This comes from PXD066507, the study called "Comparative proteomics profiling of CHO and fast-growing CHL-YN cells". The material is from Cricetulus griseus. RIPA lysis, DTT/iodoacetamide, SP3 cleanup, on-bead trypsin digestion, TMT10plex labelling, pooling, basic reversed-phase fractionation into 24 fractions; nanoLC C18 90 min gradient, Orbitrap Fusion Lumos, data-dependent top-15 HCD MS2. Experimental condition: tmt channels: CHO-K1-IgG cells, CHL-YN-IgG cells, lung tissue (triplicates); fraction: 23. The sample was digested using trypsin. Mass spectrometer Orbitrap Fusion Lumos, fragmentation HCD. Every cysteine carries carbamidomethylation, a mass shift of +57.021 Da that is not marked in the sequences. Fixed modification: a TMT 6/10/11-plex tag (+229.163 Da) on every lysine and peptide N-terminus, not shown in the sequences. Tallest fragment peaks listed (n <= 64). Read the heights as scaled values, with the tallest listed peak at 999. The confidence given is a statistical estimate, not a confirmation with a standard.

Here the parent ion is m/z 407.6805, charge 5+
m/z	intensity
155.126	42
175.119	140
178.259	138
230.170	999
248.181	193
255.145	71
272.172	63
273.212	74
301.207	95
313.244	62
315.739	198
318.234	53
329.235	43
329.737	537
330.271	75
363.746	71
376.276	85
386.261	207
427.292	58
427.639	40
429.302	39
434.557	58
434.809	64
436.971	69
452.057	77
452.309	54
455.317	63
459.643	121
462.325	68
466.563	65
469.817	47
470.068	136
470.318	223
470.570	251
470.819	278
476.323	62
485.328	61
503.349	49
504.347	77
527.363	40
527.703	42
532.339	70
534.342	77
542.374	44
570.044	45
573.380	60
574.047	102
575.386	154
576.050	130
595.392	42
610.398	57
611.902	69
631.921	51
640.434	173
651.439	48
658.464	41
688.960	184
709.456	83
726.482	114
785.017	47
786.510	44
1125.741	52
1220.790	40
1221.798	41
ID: AKPPVKPKPR (prob. 99%)
Modified residues: only the fixed ones | Formula: C84[13C]16H172N20[15N]4O19 | Theoretical neutral mass: 2033.3649 Da | Precursor error: +0.6 ppm | Share of listed intensity explained: 45% | Cleavages seen: 7 of 9 | Observed mass: 2033.366 Da | Order taken from the database: P4-V5, P7-K8
Fragment ions:
155.126	42	?
175.119	140	y(1)
178.259	138	?
230.170	999	intact tag
248.181	193	?
255.145	71	y(2)-NH3
272.172	63	y(2)
273.212	74	a(1)
301.207	95	b(1)
313.244	62	?
315.739	198	?
318.234	53	?
329.235	43	?
329.737	537	b(2)++
330.271	75	?
363.746	71	y(4)++
376.276	85	?
386.261	207	?
427.292	58	y(7)+++
427.639	40	?
429.302	39	?
434.557	58	?
434.809	64	?
436.971	69	b(6)+++
452.057	77	?
452.309	54	?
455.317	63	?
459.643	121	y(8)+++
462.325	68	?
466.563	65	?
469.817	47	?
470.068	136	?
470.318	223	?
470.570	251	?
470.819	278	?
476.323	62	b(5)++
485.328	61	?
503.349	49	?
504.347	77	?
527.363	40	?
527.703	42	?
532.339	70	?
534.342	77	?
542.374	44	y(5)++
570.044	45	?
573.380	60	?
574.047	102	?
575.386	154	?
576.050	130	?
595.392	42	?
610.398	57	?
611.902	69	?
631.921	51	y(7)-NH3++
640.434	173	y(7)++
651.439	48	internal-KPPV
658.464	41	b(2)
688.960	184	y(8)++
709.456	83	y(4)-NH3
726.482	114	y(4)
785.017	47	?
786.510	44	?
1125.741	52	?
1220.790	40	?
1221.798	41	?